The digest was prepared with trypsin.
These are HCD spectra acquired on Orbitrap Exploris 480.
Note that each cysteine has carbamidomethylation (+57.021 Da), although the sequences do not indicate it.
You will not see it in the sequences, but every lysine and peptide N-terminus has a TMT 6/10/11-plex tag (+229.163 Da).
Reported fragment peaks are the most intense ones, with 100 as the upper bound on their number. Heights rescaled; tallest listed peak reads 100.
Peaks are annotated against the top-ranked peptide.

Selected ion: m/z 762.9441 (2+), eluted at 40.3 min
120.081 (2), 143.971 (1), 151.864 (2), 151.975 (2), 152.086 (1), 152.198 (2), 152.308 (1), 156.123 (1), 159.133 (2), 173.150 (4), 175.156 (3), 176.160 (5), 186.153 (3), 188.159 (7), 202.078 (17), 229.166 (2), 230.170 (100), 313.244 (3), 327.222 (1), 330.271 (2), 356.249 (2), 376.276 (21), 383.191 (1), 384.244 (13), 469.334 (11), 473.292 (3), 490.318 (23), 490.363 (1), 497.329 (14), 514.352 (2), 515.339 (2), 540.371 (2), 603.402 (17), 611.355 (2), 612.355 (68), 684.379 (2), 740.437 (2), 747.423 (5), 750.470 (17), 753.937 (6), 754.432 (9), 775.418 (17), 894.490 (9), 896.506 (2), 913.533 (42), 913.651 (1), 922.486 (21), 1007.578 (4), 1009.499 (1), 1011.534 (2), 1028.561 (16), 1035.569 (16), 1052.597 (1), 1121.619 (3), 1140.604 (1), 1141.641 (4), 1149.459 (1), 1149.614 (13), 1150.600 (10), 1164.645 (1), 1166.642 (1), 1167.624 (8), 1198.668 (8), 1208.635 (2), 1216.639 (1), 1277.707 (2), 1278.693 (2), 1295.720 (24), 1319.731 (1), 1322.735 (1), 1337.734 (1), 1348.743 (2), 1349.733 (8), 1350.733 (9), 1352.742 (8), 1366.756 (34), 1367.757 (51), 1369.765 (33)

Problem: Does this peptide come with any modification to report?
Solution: The answer is no.

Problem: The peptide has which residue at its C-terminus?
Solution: Lysine, written K.

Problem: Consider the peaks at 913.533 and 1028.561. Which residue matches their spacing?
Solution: Taking the difference yields 115.028, in agreement with aspartate (D), residue mass 115.027.

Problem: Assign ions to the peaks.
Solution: y1 at 376.276; y2 at 490.318; y3 at 603.402; y4 at 750.470; y5 at 913.533; y6 at 1028.561; y7 at 1141.641; y8 at 1198.668; b1 at 327.222; b2 at 384.244; b3 at 497.329; b4 at 612.355; b5 at 775.418; b6 at 922.486; b7 at 1035.569; b8 at 1149.614; y2-NH3 at 473.292; y5-NH3 at 896.506; y6-NH3 at 1011.534; a2 at 356.249; a3 at 469.334; a5 at 747.423; a6 at 894.490; a7 at 1007.578; a8 at 1121.619; precursor-H2O++ at 753.937; precursor-NH3++ at 754.432; F immonium at 120.081; whole tag at 230.170

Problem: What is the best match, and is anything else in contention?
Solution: PGLDYFLNK
Confidence: 0.99

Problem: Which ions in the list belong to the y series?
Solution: y1, y2, y3, y4, y5, y6, y7 and y8.

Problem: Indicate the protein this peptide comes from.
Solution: Opacity protein (AOB46_13145, A0A0N0IVQ5, Chryseobacterium indologenes), residues 168 to 176; the same sequence is also encoded elsewhere (other genes: 5).